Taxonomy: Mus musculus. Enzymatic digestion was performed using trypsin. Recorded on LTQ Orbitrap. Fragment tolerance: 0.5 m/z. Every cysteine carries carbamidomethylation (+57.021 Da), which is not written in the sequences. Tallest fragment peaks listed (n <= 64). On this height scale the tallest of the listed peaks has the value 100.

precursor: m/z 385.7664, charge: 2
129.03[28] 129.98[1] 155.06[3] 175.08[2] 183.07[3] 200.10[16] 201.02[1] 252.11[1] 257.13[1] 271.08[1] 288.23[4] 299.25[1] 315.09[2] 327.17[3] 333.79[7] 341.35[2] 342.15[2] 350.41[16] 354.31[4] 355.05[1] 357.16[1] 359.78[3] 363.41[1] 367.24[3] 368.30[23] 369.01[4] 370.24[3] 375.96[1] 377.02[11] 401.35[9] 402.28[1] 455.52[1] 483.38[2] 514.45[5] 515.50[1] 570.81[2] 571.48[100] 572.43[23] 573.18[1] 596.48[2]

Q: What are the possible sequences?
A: AKGLILR
Confidence: 99%

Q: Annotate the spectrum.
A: 175.08 = y1, 288.23 = y2, 401.35 = y3, 514.45 = y4, 571.48 = y5, 350.41 = y6++, 200.10 = b2, 483.38 = b5, 596.48 = b6, 183.07 = b2-NH3, 377.02 = parent-H2O++, 402.28 = y3 M+1, 515.50 = y4 M+1, 572.43 = y5 M+1